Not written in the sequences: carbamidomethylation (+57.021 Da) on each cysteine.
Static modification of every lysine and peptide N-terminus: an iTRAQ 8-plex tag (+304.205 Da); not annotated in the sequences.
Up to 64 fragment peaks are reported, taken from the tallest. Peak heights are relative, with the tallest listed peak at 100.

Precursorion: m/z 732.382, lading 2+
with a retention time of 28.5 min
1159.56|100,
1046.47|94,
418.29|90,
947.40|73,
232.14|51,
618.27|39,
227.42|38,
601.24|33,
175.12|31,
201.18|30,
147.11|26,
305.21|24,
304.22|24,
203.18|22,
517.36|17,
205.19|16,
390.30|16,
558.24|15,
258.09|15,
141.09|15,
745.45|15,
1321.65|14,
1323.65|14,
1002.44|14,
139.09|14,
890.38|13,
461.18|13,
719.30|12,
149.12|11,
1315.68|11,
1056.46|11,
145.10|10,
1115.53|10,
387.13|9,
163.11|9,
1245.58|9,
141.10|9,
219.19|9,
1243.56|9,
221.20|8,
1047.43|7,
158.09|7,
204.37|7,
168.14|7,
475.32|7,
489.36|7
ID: LVGGNTPCEGR (0.99)
Modified residues: only the fixed ones; Formula: C53[13C]7H102N19[15N]O20S; Theoretical neutral mass: 1462.7505 Da; Explained intensity: 49%; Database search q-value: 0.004
What each peak is: 175.12 is y_1 | 232.14 is y_2 | 618.27 is y_5 | 890.38 is y_8 | 947.40 is y_9 | 1046.47 is y_10 | 418.29 is b_1 | 517.36 is b_2 | 745.45 is b_5 | 158.09 is y_1-17 | 601.24 is y_5-17 | 390.30 is a_1 | 489.36 is a_2 | 258.09 is internal-PC | 387.13 is internal-PCE

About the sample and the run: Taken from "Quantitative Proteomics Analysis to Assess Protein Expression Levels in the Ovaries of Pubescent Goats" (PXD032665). Source species: Capra hircus. The sample: strain: Anhui white goat; material: ovary; itraq mix: prepubertal and pubertal ovaries. The sample was digested using trypsin. The data come from Q Exactive HF.